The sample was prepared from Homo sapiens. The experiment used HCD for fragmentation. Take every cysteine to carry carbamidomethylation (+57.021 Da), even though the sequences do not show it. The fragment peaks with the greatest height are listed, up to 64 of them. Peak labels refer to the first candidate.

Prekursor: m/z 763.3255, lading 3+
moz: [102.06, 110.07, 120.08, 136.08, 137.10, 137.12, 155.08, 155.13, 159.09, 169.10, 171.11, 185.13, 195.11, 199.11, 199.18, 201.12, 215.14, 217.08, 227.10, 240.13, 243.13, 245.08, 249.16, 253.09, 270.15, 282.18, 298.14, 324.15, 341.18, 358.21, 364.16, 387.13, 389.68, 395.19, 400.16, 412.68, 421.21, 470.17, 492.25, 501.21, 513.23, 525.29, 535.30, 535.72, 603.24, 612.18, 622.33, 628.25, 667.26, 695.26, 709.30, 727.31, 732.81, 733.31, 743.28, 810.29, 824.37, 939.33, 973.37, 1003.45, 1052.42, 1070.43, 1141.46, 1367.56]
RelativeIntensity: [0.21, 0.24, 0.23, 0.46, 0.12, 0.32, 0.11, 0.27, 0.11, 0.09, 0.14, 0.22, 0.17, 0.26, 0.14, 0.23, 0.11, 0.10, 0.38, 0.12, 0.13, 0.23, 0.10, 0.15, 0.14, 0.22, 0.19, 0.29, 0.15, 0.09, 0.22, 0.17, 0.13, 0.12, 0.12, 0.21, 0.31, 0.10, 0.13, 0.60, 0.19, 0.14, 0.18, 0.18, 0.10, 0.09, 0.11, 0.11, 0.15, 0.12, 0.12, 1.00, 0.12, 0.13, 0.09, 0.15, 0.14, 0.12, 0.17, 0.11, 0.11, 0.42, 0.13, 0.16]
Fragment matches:
513.23 → y4
628.25 → y5 +D
743.28 → y6 +D
973.37 → y8 +TE
1070.43 → y9 +P
535.72 → y9(2+)
1141.46 → y10 +A
1367.56 → y12 +PE
732.81 → y13(2+) +P
199.11 → b2 +TP
270.15 → b3 +A
341.18 → b4 +A
501.21 → b5 +C
727.31 → b7 +PE
243.13 → y2-H2O
1052.42 → y9-H2O
709.30 → b7-H2O
171.11 → a2
240.13 → internal PAA
298.14 → internal PEA
324.15 → internal PEP
387.13 → internal CPE
395.19 → internal PPEA
400.16 → internal PAAC
421.21 → internal PEPP
492.25 → internal PPPEA
695.26 → internal PTEDDH
102.06 → E immonium
110.07 → H immonium
733.31 → y13(2+) 13C
Top candidate: TPAACPEPPPEAPTEDDHDEL (high)
Modifications: only the fixed ones; Calculated monoisotopic mass: 2286.9587 Da; Mass error: -1.7 ppm; Cleavages seen: 13 of 20; Protein's organism: Homo sapiens; Residues the ladder does not order: T1-P2, P6-E7, P10-E11, T14-E15, H18-L21